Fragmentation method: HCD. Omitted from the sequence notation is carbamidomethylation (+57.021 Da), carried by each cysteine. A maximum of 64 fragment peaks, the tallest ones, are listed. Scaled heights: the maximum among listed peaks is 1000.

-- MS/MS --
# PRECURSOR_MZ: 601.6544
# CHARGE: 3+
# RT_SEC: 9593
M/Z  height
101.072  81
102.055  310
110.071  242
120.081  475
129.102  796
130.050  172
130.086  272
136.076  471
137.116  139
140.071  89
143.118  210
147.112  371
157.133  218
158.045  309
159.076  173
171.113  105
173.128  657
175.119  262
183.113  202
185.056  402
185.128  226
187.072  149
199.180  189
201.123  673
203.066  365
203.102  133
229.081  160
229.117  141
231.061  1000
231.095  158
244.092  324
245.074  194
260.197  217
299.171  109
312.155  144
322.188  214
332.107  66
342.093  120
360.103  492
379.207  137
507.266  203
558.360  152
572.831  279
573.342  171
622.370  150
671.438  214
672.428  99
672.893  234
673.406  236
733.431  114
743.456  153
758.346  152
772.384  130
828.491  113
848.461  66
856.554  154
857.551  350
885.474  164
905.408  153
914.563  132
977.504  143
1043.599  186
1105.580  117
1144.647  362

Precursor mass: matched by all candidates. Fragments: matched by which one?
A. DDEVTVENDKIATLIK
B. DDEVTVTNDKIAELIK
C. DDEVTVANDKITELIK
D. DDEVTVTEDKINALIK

Option D.

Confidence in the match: confident
Identified fragments: 102.055 Imm-E | 129.102 y1-H2O | 130.086 y1-NH3 | 147.112 y1 | 203.066 a2 | 231.061 b2 | 260.197 y2 | 299.171 internal INA | 332.107 a3 | 342.093 b3-H2O | 360.103 b3 | 558.360 y5 | 572.831 y10(2+) | 622.370 y11(2+) | 671.438 y6 | 672.893 y12(2+) | 772.384 b14(2+) | 914.563 y8 | 1043.599 y9 | 1144.647 y10